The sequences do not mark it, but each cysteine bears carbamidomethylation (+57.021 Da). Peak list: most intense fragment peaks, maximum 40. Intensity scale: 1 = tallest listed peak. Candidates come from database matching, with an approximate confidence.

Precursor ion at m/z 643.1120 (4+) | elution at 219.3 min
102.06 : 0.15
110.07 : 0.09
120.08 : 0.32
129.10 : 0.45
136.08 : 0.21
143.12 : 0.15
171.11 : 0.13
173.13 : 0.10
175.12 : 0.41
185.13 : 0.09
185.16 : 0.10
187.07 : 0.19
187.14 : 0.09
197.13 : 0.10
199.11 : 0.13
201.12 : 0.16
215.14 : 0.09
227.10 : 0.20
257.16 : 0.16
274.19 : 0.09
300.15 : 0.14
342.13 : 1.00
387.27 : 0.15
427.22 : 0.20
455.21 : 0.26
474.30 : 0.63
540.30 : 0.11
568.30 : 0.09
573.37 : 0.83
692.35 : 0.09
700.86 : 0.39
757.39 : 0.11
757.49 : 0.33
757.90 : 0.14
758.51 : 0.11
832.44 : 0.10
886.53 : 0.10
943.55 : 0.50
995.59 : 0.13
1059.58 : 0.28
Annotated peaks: 175.12 is y1 +R, 274.19 is y2 +V, 387.27 is y3 +I, 474.30 is y4 +S, 573.37 is y5 +V, 757.49 is y7 +IA, 886.53 is y8 +E, 943.55 is y9 +G, 1059.58 is b9, 700.86 is b12(2+) +PED, 257.16 is y2-NH3, 995.59 is b9-CH4SO, 143.12 is LG-CO internal, 171.11 is LG internal, 173.13 is SI-CO internal, 185.13 is IA internal, 187.07 is GE internal, 187.14 is TI-CO internal, 197.13 is TI-H2O internal, 199.11 is PE-CO internal, 201.12 is SI internal, 215.14 is TI internal, 227.10 is PE internal, 300.15 is LGE internal, 342.13 is PED internal, 455.21 is IPED internal, 568.30 is PEDIL internal, 102.06 is immonium E
Assignment: KVLDKNM[+15.9949]TIPEDILGEIAVSIVR (near certain)
Molecular formula: C113H197N29O36S | Error: -0.3 ppm | Intensity explained: 78% | From protein: Dual specificity mitogen-activated protein kinase kinase 3 (MAP2K3, P46734) | Taxon: Homo sapiens | Order not shown by the fragments: K1-I9, P10-D12, I17-A18

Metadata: Source organism: Homo sapiens. Experimental condition: material: primary fibroblasts; treatment: untreated control; extract: cytoplasmic fraction; method: LC-MS/MS data-dependent, Q Exactive, label-free. The peptides result from digestion with trypsin. The method of fragmentation was HCD.